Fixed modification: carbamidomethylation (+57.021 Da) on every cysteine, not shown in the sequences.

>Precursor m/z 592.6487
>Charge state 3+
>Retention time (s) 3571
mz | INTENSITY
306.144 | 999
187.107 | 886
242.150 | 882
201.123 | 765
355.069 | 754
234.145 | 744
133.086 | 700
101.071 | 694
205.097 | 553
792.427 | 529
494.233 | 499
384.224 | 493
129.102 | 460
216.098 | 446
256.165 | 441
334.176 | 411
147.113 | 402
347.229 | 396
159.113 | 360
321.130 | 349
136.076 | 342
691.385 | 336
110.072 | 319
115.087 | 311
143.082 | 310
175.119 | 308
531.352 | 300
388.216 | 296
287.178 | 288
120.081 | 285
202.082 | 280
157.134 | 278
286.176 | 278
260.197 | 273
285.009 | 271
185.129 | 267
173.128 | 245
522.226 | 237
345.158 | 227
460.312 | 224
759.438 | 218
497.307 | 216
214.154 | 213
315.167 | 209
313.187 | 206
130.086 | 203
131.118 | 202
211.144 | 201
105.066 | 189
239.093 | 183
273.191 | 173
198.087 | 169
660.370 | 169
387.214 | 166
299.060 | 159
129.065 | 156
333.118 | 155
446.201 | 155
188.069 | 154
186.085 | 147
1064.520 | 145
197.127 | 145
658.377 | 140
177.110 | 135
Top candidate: AALQISQSGQTCALLSK (99%)
Molecular formula: C74H130N22O26S | Backbone bonds with an ion: 11 of 16 | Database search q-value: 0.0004 | Observed mass: 1774.924 Da
Assigned peaks:
| m/z | ion |
|---|---|
| 101.071 | immonium Q |
| 115.087 | a(2) |
| 129.102 | y(1)-H2O |
| 130.086 | y(1)-NH3 |
| 143.082 | b(2) |
| 147.113 | y(1) |
| 234.145 | y(2) |
| 256.165 | b(3) |
| 313.187 | int ALQ |
| 345.158 | int CAL |
| 347.229 | y(3) |
| 384.224 | b(4) |
| 460.312 | y(4) |
| 497.307 | b(5) |
| 531.352 | y(5) |
| 691.385 | y(6) |
| 792.427 | y(7) |

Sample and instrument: The proteins were cleaved with trypsin. Instrument: Q Exactive HF, HCD.